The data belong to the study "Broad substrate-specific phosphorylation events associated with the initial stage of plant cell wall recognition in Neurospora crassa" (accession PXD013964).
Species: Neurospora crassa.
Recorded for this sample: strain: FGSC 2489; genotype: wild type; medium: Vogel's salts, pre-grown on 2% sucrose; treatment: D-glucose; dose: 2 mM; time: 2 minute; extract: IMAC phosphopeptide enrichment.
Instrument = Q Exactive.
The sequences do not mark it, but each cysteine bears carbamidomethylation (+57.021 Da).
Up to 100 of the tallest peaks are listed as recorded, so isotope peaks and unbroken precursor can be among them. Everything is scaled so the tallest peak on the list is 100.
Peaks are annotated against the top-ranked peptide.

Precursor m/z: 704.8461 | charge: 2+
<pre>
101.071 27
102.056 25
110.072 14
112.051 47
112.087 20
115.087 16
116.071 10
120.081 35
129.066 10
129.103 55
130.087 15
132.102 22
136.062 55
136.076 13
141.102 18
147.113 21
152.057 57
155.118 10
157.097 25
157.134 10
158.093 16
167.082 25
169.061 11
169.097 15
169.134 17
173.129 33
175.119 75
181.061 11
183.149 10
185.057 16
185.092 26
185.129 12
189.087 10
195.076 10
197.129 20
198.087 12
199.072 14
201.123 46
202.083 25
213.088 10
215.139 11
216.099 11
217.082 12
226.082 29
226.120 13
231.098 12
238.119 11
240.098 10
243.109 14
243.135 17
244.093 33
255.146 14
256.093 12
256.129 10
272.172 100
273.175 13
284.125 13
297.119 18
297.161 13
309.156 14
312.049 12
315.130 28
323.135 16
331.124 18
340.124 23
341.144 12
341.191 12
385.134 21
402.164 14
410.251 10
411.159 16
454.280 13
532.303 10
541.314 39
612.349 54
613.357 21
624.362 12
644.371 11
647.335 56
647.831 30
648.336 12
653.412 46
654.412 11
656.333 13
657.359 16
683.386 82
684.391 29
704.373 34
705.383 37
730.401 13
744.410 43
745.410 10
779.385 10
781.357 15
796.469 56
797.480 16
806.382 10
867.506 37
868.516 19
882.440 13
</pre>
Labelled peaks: 102.056 (Imm-E), 112.087 (Imm-R-NH3), 158.093 (y1-NH3), 173.129 (a2), 175.119 (y1), 201.123 (b2), 255.146 (y2-NH3), 272.172 (y2), 273.175 (y2 M+1), 297.119 (internal NEA-H2O), 315.130 (internal NEA), 331.124 (internal SNE), 341.191 (y3-H3PO4), 402.164 (internal SNEA), 454.280 (y4-H3PO4), 541.314 (y5-H3PO4), 612.349 (y6-H3PO4), 613.357 (y6-H3PO4 M+1), 683.386 (y7-H3PO4), 684.391 (y7-H3PO4 M+1), 781.357 (y7), 796.469 (y8-H3PO4), 797.480 (y8-H3PO4 M+1), 867.506 (y9-H3PO4), 868.516 (y9-H3PO4 M+1)
Likeliest peptide: LSNEALAASLS(+79.97)PR (prob. 0.98)
Modifications: phosphorylation on S11; Chemical formula: C56H98N17O23P; Calculated mass: 1407.6759 Da; Precursor mass error: +1.2 ppm; Intensity explained: 36%; Bond coverage: 4 of 12; Stretches of unproven order: L1-S2, N3-L6, A7-S11